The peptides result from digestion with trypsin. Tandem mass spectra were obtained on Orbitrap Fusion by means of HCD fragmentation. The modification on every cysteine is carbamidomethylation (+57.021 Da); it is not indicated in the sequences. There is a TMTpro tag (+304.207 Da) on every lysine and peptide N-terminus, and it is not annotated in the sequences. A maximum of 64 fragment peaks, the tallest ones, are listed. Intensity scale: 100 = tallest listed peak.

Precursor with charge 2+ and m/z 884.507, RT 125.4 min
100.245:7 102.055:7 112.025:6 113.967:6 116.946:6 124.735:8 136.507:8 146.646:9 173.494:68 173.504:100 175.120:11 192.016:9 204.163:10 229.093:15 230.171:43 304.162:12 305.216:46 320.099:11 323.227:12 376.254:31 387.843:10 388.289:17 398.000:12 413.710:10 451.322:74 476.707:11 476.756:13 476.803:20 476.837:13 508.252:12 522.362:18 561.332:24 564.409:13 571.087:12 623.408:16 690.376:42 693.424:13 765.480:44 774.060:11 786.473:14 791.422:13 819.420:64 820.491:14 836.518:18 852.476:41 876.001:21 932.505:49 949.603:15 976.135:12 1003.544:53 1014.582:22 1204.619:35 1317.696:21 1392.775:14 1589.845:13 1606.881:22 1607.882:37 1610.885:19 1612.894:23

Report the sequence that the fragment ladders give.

The precursor, m/z 884.507 with charge state 2+, has neutral mass 1766.999 Da.

y ladder from the C-terminus, baseline water + proton = 19.018:
y1 451.322: +432.304 = K(+304.21)
y2 564.409: +113.087 = L/I
y4 765.480: +201.071 = a gap that may be N + S (this step gives no order)
y5 836.518: +71.038 = A
y6 949.603: +113.085 = L/I
y ion 1392.775: +443.172 = a gap (residues unknown)
What remains between the final y ion and the whole peptide (MH+)? 375.23 = A with the terminal +304.21

b series read N-terminus first; origin at a proton (1.007):
b1 376.254: +375.247 = A with the terminal +304.21
b3 561.332: +185.078 = a gap that may be A + N, or G + Q (this step gives no order)
b4 690.376: +129.044 = E
b5 819.420: +129.044 = E
b6 932.505: +113.085 = L/I
b7 1003.544: +71.039 = A
b9 1204.619: +201.075 = a gap that may be N + S (this step gives no order)
b10 1317.696: +113.077 = L/I
Going from the last b ion to the whole peptide (MH+ minus water): 432.30 = K(+304.21)

That gives A[185.078]EELA[201.075]LK; these steps do not settle the rest. Read L as L or I.

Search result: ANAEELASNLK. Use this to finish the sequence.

- NA: calculated 185.080, observed 185.078
- SN: calculated 201.075, observed 201.075
Total: 1767.002 Da calculated, 1766.999 Da from the precursor.

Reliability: 99%
Annotation: 102.055 (imm. E); 305.216 (tag ion); 376.254 (b(1)); 451.322 (y(1)); 561.332 (b(3)); 564.409 (y(2)); 690.376 (b(4)); 765.480 (y(4)); 791.422 (a(5)); 819.420 (b(5)); 836.518 (y(5)); 876.001 (precursor-NH3++); 932.505 (b(6)); 949.603 (y(6)); 1003.544 (b(7)); 1204.619 (b(9)); 1317.696 (b(10)); 1392.775 (y(10))